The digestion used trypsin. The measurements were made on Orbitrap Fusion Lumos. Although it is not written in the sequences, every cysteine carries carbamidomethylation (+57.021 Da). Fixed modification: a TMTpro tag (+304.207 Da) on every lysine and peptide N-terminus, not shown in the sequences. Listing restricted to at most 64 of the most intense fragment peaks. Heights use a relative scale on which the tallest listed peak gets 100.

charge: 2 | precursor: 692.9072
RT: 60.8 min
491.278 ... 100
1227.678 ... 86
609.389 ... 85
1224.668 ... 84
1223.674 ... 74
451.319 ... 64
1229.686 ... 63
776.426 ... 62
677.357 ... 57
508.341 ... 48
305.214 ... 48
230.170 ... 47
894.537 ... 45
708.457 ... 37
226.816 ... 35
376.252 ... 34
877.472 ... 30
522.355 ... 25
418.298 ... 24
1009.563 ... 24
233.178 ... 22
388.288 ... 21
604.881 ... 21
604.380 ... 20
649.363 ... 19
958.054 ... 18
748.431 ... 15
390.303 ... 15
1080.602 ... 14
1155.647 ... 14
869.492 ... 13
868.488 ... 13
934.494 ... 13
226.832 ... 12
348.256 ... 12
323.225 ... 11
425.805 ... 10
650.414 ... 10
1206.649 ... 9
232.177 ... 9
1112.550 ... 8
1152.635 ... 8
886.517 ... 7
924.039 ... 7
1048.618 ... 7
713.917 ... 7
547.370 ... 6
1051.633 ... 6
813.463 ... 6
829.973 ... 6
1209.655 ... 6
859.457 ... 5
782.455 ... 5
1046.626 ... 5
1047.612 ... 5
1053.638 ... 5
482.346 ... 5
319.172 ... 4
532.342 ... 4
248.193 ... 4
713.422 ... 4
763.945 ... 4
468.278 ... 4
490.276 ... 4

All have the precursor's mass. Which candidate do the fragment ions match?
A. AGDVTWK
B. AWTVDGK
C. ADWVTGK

Result: C, ADWVTGK. b and y ions matched: 4 for A, 6 for B and 12 for C.

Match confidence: 0.99
Explained peaks:
* 305.21 = cleaved tag
* 348.26 = a1
* 376.25 = b1
* 451.32 = y1
* 491.28 = b2
* 508.34 = y2
* 609.39 = y3
* 649.36 = a3
* 677.36 = b3
* 708.46 = y4
* 748.43 = a4
* 776.43 = b4
* 859.46 = b5-H2O
* 877.47 = b5
* 894.54 = y5
* 934.49 = b6
* 1009.56 = y6